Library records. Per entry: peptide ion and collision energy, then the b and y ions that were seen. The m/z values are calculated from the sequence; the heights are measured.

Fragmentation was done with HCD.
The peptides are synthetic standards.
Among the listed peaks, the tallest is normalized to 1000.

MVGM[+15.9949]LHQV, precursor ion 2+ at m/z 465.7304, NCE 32
[
118.086: 60 = y1+
231.116: 240 = b2+
246.145: 80 = y2+
288.138: 50 = b3+
383.204: 440 = y3+
400.210: 30 = y7++
435.173: 20 = b4+
496.288: 110 = y4+
643.323: 50 = y5+
700.345: 1000 = y6+
799.413: 310 = y7+
]

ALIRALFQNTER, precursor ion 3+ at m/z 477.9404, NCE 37
[
175.119: 720 = y1+
185.128: 210 = b2+
227.660: 40 = b4++
263.179: 30 = b5++
298.213: 20 = b3+
304.162: 190 = y2+
405.209: 370 = y3+
454.314: 470 = b4+
519.252: 1000 = y4+
525.351: 490 = b5+
567.804: 160 = y9++
624.346: 860 = y10++
638.435: 790 = b6+
647.311: 480 = y5+
680.888: 140 = y11++
785.503: 330 = b7+
794.379: 230 = y6+
907.463: 60 = y7+
913.562: 50 = b8+
978.500: 130 = y8+
]

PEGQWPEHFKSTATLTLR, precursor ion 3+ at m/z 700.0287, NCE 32
[
175.119: 300 = y1+
227.103: 480 = b2+
284.124: 180 = b3+
288.203: 40 = y2+
389.251: 60 = y3+
412.183: 240 = b4+
481.212: 170 = b8++
495.801: 60 = y9++
502.335: 30 = y4+
569.335: 40 = y10++
598.262: 140 = b5+
603.382: 150 = y5+
618.793: 60 = b10++
637.864: 420 = y11++
674.420: 150 = y6+
702.386: 70 = y12++
748.352: 30 = b13++
750.912: 1000 = y13++
775.467: 250 = y7+
824.357: 100 = b7+
843.952: 460 = y14++
862.499: 690 = y8+
936.492: 800 = y16++
961.416: 70 = b8+
990.594: 480 = y9+
1001.013: 450 = y17++
1137.663: 320 = y10+
1274.722: 90 = y11+
1403.764: 30 = y12+
1500.817: 170 = y13+
]

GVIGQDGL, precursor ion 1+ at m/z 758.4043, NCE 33
[
132.102: 154 = y1+
157.097: 365 = b2+
189.123: 269 = y2+
270.181: 827 = b3+
304.150: 827 = y3+
327.203: 577 = b4+
432.209: 404 = y4+
455.261: 212 = b5+
489.230: 769 = y5+
570.288: 154 = b6+
602.314: 1000 = y6+
]

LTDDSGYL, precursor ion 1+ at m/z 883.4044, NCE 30
[
215.139: 1000 = b2+
295.165: 560 = y2+
330.166: 300 = b3+
352.187: 90 = y3+
445.193: 810 = b4+
532.225: 470 = b5+
589.246: 540 = b6+
752.310: 490 = b7+
]